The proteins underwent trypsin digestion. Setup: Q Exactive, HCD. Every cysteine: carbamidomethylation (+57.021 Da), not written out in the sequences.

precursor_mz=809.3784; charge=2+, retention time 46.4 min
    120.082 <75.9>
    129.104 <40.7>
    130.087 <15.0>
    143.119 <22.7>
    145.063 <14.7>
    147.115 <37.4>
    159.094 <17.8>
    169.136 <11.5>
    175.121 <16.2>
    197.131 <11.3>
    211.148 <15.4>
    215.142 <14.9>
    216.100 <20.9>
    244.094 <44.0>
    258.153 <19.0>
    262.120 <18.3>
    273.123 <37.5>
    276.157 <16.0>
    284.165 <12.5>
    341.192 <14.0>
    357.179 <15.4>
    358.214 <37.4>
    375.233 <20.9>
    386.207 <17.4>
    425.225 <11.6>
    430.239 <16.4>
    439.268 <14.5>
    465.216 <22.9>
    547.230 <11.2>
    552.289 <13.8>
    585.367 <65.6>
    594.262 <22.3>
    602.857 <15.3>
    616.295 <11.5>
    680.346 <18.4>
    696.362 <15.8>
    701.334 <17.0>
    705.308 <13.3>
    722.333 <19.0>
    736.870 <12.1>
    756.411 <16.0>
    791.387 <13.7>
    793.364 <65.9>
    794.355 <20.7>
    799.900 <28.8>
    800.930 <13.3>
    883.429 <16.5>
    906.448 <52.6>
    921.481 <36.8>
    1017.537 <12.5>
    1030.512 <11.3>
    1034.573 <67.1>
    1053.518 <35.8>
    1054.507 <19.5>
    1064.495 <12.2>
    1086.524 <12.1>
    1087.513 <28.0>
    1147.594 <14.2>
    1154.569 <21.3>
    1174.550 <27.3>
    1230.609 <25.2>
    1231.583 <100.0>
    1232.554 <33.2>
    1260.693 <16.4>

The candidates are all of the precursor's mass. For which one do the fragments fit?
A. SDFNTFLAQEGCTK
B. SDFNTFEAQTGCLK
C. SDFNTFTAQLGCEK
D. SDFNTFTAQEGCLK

Chosen: A (SDFNTFLAQEGCTK). For the b and y ions, the match counts are 7 for A, 4 for B, 5 for C and 4 for D.

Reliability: very strong, 99%
Ion assignments:
immonium F	120.082
y1-H2O	129.104
y1-NH3	130.087
y1	147.115
y4	465.216
b5-H2O	547.230
y5	594.262
y6-NH3	705.308
y6	722.333
y7	793.364
y8	906.448
y9	1053.518
y10	1154.569